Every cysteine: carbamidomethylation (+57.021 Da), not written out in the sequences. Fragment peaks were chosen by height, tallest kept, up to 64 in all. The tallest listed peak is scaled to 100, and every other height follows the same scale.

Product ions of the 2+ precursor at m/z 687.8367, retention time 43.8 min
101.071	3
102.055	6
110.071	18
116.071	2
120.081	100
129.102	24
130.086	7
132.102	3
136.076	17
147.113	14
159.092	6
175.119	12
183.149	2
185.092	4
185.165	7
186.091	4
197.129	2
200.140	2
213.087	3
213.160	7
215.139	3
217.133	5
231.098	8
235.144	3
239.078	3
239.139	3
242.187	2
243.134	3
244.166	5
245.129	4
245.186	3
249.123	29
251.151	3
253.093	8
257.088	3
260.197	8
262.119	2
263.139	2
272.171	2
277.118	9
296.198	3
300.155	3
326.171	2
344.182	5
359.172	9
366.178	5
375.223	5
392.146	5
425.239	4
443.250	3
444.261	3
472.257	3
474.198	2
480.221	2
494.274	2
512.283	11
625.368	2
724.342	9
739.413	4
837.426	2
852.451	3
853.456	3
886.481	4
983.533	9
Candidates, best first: {"FEDPFNIHDLK": "99%"}
Modified residues: none
Monoisotopic mass: 1373.6616 Da
Matched intensity: 70%
Backbone bonds with an ion: 9 of 10
Protein's organism: Homo sapiens
Order taken from the database: F1-E2
Peak annotations: [(102.055, "imm E"), (110.071, "imm H"), (120.081, "imm F"), (129.102, "y1-H2O"), (130.086, "y1-NH3"), (147.113, "y1"), (185.092, "internal DP-CO"), (213.087, "internal DP"), (217.133, "internal PF-CO"), (242.187, "y2-H2O"), (245.129, "internal PF"), (249.123, "a2"), (251.151, "internal IH"), (253.093, "internal HD"), (260.197, "y2"), (262.119, "internal FN"), (277.118, "b2"), (359.172, "internal PFN"), (366.178, "internal IHD"), (375.223, "y3"), (392.146, "b3"), (472.257, "internal PFNI"), (474.198, "internal DPFN"), (480.221, "internal NIHD"), (494.274, "y4-H2O"), (512.283, "y4"), (625.368, "y5"), (724.342, "internal PFNIHD"), (739.413, "y6"), (886.481, "y7"), (983.533, "y8")]

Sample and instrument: The sample was taken from Homo sapiens. Conditions of this sample: clinical group: histologically normal; time: adult; material: B cells; extract: basic reversed-phase peptide fractionation; method: basic reversed-phase fractionation, LTQ Orbitrap Velos; fraction: 24. The technique used to fragment the peptides was HCD.